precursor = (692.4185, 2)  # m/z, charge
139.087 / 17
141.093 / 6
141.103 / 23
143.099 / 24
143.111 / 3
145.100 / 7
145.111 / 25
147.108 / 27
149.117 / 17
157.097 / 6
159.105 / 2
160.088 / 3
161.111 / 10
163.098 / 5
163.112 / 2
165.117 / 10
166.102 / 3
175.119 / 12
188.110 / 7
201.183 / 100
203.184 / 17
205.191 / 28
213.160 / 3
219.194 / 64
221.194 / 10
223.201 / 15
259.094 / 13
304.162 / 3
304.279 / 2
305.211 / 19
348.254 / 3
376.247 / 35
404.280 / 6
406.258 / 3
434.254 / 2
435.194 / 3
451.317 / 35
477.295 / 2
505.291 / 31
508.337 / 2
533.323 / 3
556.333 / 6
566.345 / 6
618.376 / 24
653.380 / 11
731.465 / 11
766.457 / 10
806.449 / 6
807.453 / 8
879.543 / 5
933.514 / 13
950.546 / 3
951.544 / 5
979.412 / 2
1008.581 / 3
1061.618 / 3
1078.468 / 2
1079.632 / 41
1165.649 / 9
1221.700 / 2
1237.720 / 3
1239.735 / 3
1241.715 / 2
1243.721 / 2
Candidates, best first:
  [+304.2054]-AEIISDK[+304.2054] [99%]
PTMs: an iTRAQ 8-plex tag on the N-terminus and an iTRAQ 8-plex tag on K7
Precursor mass error: -0.4 ppm
Share of listed intensity explained: 26%
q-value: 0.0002
Organism: Acanthochromis polyacanthus
Peak assignments:
139.087 / 17 (?)
141.093 / 6 (?)
141.103 / 23 (?)
143.099 / 24 (?)
143.111 / 3 (?)
145.100 / 7 (?)
145.111 / 25 (?)
147.108 / 27 (?)
149.117 / 17 (?)
157.097 / 6 (?)
159.105 / 2 (?)
160.088 / 3 (?)
161.111 / 10 (?)
163.098 / 5 (?)
163.112 / 2 (?)
165.117 / 10 (?)
166.102 / 3 (?)
175.119 / 12 (?)
188.110 / 7 (?)
201.183 / 100 (?)
203.184 / 17 (?)
205.191 / 28 (?)
213.160 / 3 (?)
219.194 / 64 (?)
221.194 / 10 (?)
223.201 / 15 (?)
259.094 / 13 (?)
304.162 / 3 (?)
304.279 / 2 (?)
305.211 / 19 (cleaved tag)
348.254 / 3 (a1)
376.247 / 35 (b1)
404.280 / 6 (?)
406.258 / 3 (?)
434.254 / 2 (?)
435.194 / 3 (?)
451.317 / 35 (y1)
477.295 / 2 (a2)
505.291 / 31 (b2)
508.337 / 2 (?)
533.323 / 3 (?)
556.333 / 6 (?)
566.345 / 6 (y2)
618.376 / 24 (b3)
653.380 / 11 (y3)
731.465 / 11 (b4)
766.457 / 10 (y4)
806.449 / 6 (?)
807.453 / 8 (?)
879.543 / 5 (y5)
933.514 / 13 (b6)
950.546 / 3 (?)
951.544 / 5 (?)
979.412 / 2 (?)
1008.581 / 3 (y6)
1061.618 / 3 (?)
1078.468 / 2 (?)
1079.632 / 41 (?)
1165.649 / 9 (?)
1221.700 / 2 (?)
1237.720 / 3 (?)
1239.735 / 3 (?)
1241.715 / 2 (?)
1243.721 / 2 (?)

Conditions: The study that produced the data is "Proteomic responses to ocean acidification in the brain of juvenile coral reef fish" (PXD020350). Sample species: Acanthochromis polyacanthus. The sample: material: whole brain; time: juvenile, 5 weeks old; extract: protein, tryptic peptides, SCX fractionated; mixed channels: control and elevated CO2 (short-term, long-term, inter-generational) for sensitive and tolerant parental phenotypes. Cleaved with trypsin. Instrument used: Q Exactive HF.